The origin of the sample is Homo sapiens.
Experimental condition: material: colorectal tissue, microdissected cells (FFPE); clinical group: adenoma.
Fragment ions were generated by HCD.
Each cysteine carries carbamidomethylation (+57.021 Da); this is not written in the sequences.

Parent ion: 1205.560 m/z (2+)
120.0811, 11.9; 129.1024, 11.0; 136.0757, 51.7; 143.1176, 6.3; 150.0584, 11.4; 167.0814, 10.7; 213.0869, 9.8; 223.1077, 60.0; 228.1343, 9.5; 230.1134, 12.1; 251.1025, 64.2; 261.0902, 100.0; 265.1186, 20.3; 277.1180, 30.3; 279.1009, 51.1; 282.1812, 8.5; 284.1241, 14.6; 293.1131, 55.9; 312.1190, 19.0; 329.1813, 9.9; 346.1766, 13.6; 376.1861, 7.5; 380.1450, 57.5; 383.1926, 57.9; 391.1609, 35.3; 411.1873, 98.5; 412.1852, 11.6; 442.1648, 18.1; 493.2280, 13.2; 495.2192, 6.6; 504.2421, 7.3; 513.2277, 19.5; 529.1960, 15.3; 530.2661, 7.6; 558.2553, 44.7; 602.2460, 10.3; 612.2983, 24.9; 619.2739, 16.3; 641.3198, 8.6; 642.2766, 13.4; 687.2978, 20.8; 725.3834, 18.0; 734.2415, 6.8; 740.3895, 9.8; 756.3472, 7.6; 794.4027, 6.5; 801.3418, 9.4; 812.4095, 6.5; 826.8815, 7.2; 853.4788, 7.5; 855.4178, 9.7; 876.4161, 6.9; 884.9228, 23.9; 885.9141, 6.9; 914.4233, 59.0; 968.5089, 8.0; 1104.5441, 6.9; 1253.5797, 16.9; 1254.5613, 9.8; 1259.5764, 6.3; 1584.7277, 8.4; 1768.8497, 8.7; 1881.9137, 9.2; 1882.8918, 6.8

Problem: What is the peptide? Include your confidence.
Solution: (-17.03)-QEAVFENLDKPGETQVISYEM
Estimated probability: 0.99

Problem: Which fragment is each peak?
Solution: 261.0902 -> y2-H2O, 411.1873 -> b4, 251.1025 -> internal SY, 223.1077 -> internal SY-CO, 914.4233 -> b8, 383.1926 -> a4, 380.1450 -> internal SYE, 293.1131 -> internal YE, 136.0757 -> Imm-Y, 279.1009 -> y2, 558.2553 -> b5, 391.1609 -> internal FEN, 277.1180 -> internal FE, 612.2983 -> internal PGETQV, 884.9228 -> b16 2+, 687.2978 -> b6, 265.1186 -> internal YE-CO, 513.2277 -> internal PGETQ, 312.1190 -> b3, 442.1648 -> y3, 1253.5797 -> y11, 529.1960 -> y4, 284.1241 -> a3, 642.2766 -> y5, 493.2280 -> internal ISYE, 230.1134 -> internal TQ, 120.0811 -> Imm-F, 150.0584 -> y1, 329.1813 -> internal TQV, 213.0869 -> a2, 228.1343 -> internal NL, 801.3418 -> b7, 1881.9137 -> b17, 1768.8497 -> b16, 376.1861 -> internal VFE, 504.2421 -> internal FENL, 826.8815 -> b15-NH3 2+, 876.4161 -> b16-NH3 2+

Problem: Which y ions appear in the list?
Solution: y1, y2, y3, y4, y5 and y11.

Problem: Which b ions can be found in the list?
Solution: b3, b4, b5, b6, b7, b8, b16 and b17.

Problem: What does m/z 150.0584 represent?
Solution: For m/z 150.0584, the assignment is y1: the last residue (M), charge 1+.